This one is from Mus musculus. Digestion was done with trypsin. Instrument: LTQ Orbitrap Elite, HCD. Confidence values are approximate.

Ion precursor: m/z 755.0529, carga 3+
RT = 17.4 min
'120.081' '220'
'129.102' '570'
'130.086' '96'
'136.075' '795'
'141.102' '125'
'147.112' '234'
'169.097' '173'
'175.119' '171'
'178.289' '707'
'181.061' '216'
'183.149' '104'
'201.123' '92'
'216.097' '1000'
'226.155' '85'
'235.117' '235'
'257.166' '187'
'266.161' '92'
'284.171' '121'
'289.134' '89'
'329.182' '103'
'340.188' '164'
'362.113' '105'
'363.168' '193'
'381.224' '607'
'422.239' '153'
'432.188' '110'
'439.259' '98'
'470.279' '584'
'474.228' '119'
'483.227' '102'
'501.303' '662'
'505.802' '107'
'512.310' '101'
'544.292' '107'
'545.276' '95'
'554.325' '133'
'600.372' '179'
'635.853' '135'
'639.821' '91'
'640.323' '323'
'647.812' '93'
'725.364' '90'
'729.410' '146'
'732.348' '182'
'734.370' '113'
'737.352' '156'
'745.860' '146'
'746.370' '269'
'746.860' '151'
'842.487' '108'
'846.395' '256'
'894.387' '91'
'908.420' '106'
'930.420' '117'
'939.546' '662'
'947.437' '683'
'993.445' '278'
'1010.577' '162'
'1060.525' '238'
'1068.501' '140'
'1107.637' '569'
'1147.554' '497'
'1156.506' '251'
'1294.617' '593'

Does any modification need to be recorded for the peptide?
Yes; carbamidomethylation on C3.

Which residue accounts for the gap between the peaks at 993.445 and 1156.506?
Gap of 163.061 observed, consistent with residue mass 163.063 for tyrosine (Y).

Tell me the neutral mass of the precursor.
2262.137 Da, calculated as (m/z − 1.00728) × 3.

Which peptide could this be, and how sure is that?
SNC[Carbamidomethyl]KPSTFAYPAPLEVPKEK (0.99)

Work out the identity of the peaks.
y1+ 147.112, y4+ 501.303, y5+ 600.372, y6+ 729.410, y7+ 842.487, y8+ 939.546, y8++ 470.279, y9+ 1010.577, y9++ 505.802, y10+ 1107.637, y10++ 554.325, y11++ 635.853, b3+ 362.113, b9+ 993.445, b10+ 1156.506, y1-H2O+ 129.102, y1-NH3+ 130.086, int. PLE 340.188, imm F 120.081, imm Y 136.075
Another precursor seems to contribute: SQFSLTNGMYPHK (2+, m/z 755.36): b2+ 216.097, y2+ 284.171, b3+ 363.168, y3+ 381.224, y6+ 732.348, y7+ 846.395, y8+ 947.437, y9+ 1060.525, y10+ 1147.554, y11+ 1294.617